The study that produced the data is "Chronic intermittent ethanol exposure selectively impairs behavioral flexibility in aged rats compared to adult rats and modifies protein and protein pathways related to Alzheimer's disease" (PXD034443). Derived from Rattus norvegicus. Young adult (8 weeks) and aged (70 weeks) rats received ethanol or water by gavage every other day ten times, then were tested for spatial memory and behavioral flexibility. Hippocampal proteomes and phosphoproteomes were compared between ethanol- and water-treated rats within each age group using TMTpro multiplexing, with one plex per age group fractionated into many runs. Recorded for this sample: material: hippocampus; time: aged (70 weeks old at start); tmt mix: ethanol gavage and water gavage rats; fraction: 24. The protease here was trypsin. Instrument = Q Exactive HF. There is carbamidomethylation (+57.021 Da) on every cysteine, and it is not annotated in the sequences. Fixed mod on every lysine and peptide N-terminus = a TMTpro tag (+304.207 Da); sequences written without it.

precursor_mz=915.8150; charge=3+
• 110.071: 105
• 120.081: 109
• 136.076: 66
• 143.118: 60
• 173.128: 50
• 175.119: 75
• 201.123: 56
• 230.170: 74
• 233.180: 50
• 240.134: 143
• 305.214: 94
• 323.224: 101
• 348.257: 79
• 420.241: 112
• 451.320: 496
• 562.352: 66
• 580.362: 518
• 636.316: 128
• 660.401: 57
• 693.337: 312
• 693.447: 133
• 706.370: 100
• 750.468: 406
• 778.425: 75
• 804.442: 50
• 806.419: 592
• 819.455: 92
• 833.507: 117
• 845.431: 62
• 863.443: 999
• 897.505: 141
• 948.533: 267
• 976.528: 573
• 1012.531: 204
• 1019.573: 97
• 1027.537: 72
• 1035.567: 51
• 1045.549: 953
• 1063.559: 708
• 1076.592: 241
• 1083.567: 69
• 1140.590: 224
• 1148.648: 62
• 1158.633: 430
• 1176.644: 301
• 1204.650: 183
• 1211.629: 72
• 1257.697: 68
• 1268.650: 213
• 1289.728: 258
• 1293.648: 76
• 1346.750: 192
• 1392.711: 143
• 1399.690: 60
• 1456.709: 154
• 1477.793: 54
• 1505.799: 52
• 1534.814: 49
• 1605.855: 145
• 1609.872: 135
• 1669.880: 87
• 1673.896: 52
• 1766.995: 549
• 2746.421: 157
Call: DSEGLGISIIGMGAGADM(+15.99)GLEK
How sure: firm
Elemental formula: C104[13C]14H199N25[15N]4O40S2
Mass error: +0.4 ppm
Explained intensity: 81%
Bonds covered: 20 of 21
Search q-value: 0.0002
Taxon: Rattus norvegicus
Observed mass: 2744.423 Da
Residues the ladder does not order: S2-E3
Matched peaks: y_1 = 451.32, y_2 = 580.36, y_3 = 693.45, y_4 = 750.47, y_5 = 897.51, y_6 = 1012.53, y_7 = 1083.57, y_8 = 1140.59, y_9 = 1211.63, y_10 = 1268.65, y_11 = 1399.69, y_12 = 1456.71, b_1 = 420.24, b_3 = 636.32, b_4 = 693.34, b_5 = 806.42, b_6 = 863.44, b_7 = 976.53, b_8 = 1063.56, b_9 = 1176.64, b_10 = 1289.73, b_11 = 1346.75, b_12 = 1477.79, b_13 = 1534.81, b_14 = 1605.86, y_2-18 = 562.35, y_5-64 = 833.51, y_7-64 = 1019.57, y_8-64 = 1076.59, y_10-64 = 1204.65, y_12-64 = 1392.71, y_13-64 = 1505.80, b_6-18 = 845.43, b_8-18 = 1045.55, b_9-18 = 1158.63, a_5 = 778.43, a_7 = 948.53, a_8 = 1035.57, a_9 = 1148.65, int(IS-28) = 173.13, int(IS) = 201.12, whole tag = 305.21